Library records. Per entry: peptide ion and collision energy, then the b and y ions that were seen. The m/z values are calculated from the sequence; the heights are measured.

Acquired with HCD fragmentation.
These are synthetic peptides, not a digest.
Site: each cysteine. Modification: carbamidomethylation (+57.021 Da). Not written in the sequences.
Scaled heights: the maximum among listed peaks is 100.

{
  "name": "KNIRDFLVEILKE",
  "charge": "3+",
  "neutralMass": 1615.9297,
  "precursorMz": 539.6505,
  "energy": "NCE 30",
  "MZ": [148.060, 251.665, 276.155, 314.182, 316.187, 365.721, 387.716, 389.239, 444.259, 493.793, 502.324, 558.314, 614.856, 627.357, 631.361, 631.366, 671.398, 687.903, 730.435, 735.446, 744.925, 774.426, 843.519, 887.510, 986.578, 990.587, 1115.621, 1228.705, 1341.789],
  "height": [48, 2, 58, 12, 2, 7, 6, 21, 40, 38, 19, 100, 88, 3, 43, 43, 37, 13, 25, 7, 57, 5, 2, 15, 7, 2, 15, 9, 3],
  "annotation": ["y1", "y4++", "y2", "b5++", "y5++", "y6++", "b6++", "y3", "b7++", "b8++", "y4", "b9++", "b10++", "b5", "y10++", "y5", "b11++", "y11++", "y6", "b12++", "y12++", "b6", "y7", "b7", "b8", "y8", "b9", "b10", "b11"]
}

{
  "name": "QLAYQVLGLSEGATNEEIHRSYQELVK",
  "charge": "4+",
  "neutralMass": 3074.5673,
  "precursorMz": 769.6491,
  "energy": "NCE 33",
  "MZ": [147.113, 242.150, 246.181, 313.187, 359.265, 476.250, 488.308, 580.315, 604.309, 616.366, 636.857, 668.332, 701.378, 703.377, 737.378, 765.899, 766.389, 779.430, 822.921, 863.430, 873.444, 906.444, 908.963, 937.474, 945.482, 1001.995, 1022.563, 1027.513, 1045.511, 1102.053, 1130.564, 1159.622, 1187.106, 1272.706, 1401.749],
  "height": [42, 38, 23, 31, 17, 27, 12, 5, 42, 5, 7, 5, 10, 58, 5, 10, 8, 6, 34, 5, 62, 6, 29, 100, 4, 35, 10, 6, 86, 8, 47, 18, 21, 9, 6],
  "annotation": ["y1", "b2", "y2", "b3", "y3", "b4", "y4", "y9++", "b5", "y5", "y10++", "y17+++", "y11++", "b6", "b20+++", "y12++", "b21+++", "y6", "y13++", "b23+++", "y14++", "b24+++", "y15++", "y16++", "y25+++", "y17++", "y8", "b19++", "y18++", "y19++", "y20++", "y9", "y21++", "y10", "y11"]
}

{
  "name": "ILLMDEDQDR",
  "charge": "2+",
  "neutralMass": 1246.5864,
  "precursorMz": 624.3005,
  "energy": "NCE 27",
  "MZ": [175.119, 227.175, 290.146, 340.259, 418.204, 454.674, 471.300, 511.216, 533.231, 567.758, 586.327, 662.274, 777.301, 908.341, 1021.425, 1134.510],
  "height": [6, 72, 2, 19, 7, 3, 1, 15, 6, 4, 1, 15, 52, 69, 100, 14],
  "annotation": ["y1", "b2", "y2", "b3", "y3", "y7++", "b4", "y8++", "y4", "y9++", "b5", "y5", "y6", "y7", "y8", "y9"]
}

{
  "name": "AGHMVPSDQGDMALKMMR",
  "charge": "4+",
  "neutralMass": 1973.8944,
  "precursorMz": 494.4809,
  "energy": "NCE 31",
  "MZ": [175.119, 266.125, 283.151, 297.147, 306.159, 339.693, 375.212, 397.165, 398.176, 437.200, 440.732, 493.897, 496.234, 498.245, 526.756, 565.295, 590.785, 648.299, 678.379, 691.815, 749.416, 880.457, 1052.505],
  "height": [39, 55, 23, 7, 7, 7, 13, 60, 15, 38, 27, 12, 100, 19, 45, 51, 7, 23, 45, 7, 35, 12, 15],
  "annotation": ["y1", "b3", "y4++", "b6++", "y2", "y5++", "y6++", "b4", "b8++", "y3", "y7++", "y13+++", "b5", "y8++", "y9++", "y4", "y10++", "y11++", "y5", "y12++", "y6", "y7", "y9"]
}

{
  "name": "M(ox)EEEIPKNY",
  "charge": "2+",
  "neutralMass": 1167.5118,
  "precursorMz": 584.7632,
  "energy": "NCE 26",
  "MZ": [182.081, 277.085, 296.124, 406.128, 424.219, 437.205, 446.724, 494.226, 521.272, 535.170, 634.356, 648.255, 745.307, 763.398, 873.402, 892.441, 987.445, 1021.484],
  "height": [7, 24, 13, 16, 6, 4, 1, 6, 100, 37, 10, 27, 1, 7, 1, 11, 2, 2],
  "annotation": ["y1", "b2", "y2", "b3", "y3", "b7++", "y7++", "b8++", "y4", "b4", "y5", "b5", "b6", "y6", "b7", "y7", "b8", "y8"]
}

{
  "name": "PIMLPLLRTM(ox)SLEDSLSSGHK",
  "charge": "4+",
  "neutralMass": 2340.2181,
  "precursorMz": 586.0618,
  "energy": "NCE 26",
  "MZ": [147.113, 211.144, 258.132, 342.185, 358.190, 415.704, 428.225, 455.269, 480.225, 515.257, 591.841, 628.341, 629.660, 635.357, 667.354, 691.899, 711.034, 715.373, 748.729, 756.420, 813.933, 830.400, 857.449, 895.459, 943.986, 959.443],
  "height": [15, 49, 10, 27, 3, 10, 14, 20, 5, 67, 4, 16, 100, 24, 17, 12, 22, 14, 5, 10, 19, 28, 13, 4, 53, 14],
  "annotation": ["y1", "b2", "y5++", "b3", "y7++", "y8++", "y4", "b4", "y9++", "y5", "b10++", "y6", "y17+++", "b11++", "y18+++", "b12++", "y19+++", "y7", "y20+++", "b13++", "b14++", "y8", "b15++", "y16++", "y17++", "y9"]
}

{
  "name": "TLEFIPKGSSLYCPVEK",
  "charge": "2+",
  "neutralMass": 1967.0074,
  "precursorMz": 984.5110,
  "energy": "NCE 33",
  "MZ": [147.113, 215.139, 276.155, 344.182, 472.277, 491.250, 604.334, 632.307, 634.321, 682.848, 739.390, 748.876, 795.371, 877.445, 908.455, 995.487, 1139.540, 1267.635, 1364.688, 1477.772, 1496.745],
  "height": [16, 49, 11, 100, 42, 54, 6, 21, 2, 30, 10, 2, 11, 3, 2, 3, 19, 3, 84, 6, 3],
  "annotation": ["y1", "b2", "y2", "b3", "y4", "b4", "b5", "y5", "y11++", "y12++", "y13++", "b13++", "y6", "y15++", "y7", "y8", "y10", "y11", "y12", "y13", "b13"]
}

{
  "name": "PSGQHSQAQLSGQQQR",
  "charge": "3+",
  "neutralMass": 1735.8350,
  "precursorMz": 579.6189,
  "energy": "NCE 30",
  "MZ": [175.119, 185.092, 254.119, 303.178, 308.662, 352.178, 361.664, 370.172, 397.183, 408.720, 431.236, 461.212, 507.231, 517.754, 559.295, 561.270, 594.263, 616.316, 653.810, 684.342, 703.348, 722.322, 776.882, 793.359, 816.432, 820.398, 921.417, 944.491, 1015.528, 1034.501, 1230.619],
  "height": [7, 6, 4, 6, 3, 9, 19, 3, 24, 6, 9, 72, 11, 18, 10, 6, 4, 47, 2, 6, 100, 5, 8, 19, 47, 24, 20, 10, 8, 5, 2],
  "annotation": ["y1", "b2", "b5++", "y2", "y5++", "y6++", "b7++", "b4", "b8++", "y7++", "y3", "b9++", "b5", "b10++", "y4", "b11++", "b6", "y5", "b13++", "y12++", "y6", "b7", "y14++", "b8", "y7", "y15++", "b9", "y8", "y9", "b10", "y11"]
}

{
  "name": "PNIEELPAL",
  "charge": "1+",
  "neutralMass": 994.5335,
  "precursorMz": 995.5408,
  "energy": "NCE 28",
  "MZ": [203.139, 212.103, 300.192, 325.187, 413.276, 454.230, 542.318, 583.272, 671.361, 696.356, 784.445, 793.409, 864.446],
  "height": [1, 37, 20, 41, 10, 37, 1, 100, 1, 89, 1, 6, 6],
  "annotation": ["y2", "b2", "y3", "b3", "y4", "b4", "y5", "b5", "y6", "b6", "y7", "b7", "b8"]
}

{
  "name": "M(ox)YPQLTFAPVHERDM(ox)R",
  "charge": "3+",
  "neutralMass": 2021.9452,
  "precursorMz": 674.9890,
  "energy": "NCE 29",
  "MZ": [175.119, 311.106, 322.154, 408.159, 430.196, 528.256, 563.775, 593.282, 637.309, 687.833, 744.375, 808.404, 856.930],
  "height": [6, 13, 21, 2, 4, 4, 7, 2, 13, 30, 42, 14, 100],
  "annotation": ["y1", "b2", "y2", "b3", "y6++", "y8++", "y9++", "y4", "y10++", "y11++", "y12++", "y13++", "y14++"]
}

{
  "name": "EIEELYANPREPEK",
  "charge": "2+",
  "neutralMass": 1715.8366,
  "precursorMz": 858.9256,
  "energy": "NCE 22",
  "MZ": [147.113, 373.208, 501.219, 608.820, 614.303, 673.341, 737.862, 755.405, 777.367, 794.404, 848.404, 869.448, 940.485, 962.447, 1103.548, 1215.600, 1216.632, 1344.643],
  "height": [10, 52, 32, 16, 25, 37, 52, 100, 25, 13, 15, 52, 59, 32, 53, 10, 26, 28],
  "annotation": ["y1", "y3", "b4", "y10++", "b5", "y11++", "y12++", "y6", "b6", "y13++", "b7", "y7", "y8", "b8", "y9", "b10", "y10", "b11"]
}

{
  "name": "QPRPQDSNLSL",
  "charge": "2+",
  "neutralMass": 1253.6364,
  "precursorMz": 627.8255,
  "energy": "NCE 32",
  "MZ": [132.102, 219.134, 332.218, 382.220, 405.199, 462.220, 518.762, 562.278, 607.331, 722.358, 809.390, 923.433, 1029.532, 1036.517, 1123.549],
  "height": [22, 84, 4, 5, 4, 29, 19, 14, 5, 14, 15, 100, 3, 41, 7],
  "annotation": ["y1", "y2", "y3", "b3", "b7++", "b8++", "b9++", "b10++", "b5", "b6", "b7", "b8", "y9", "b9", "b10"]
}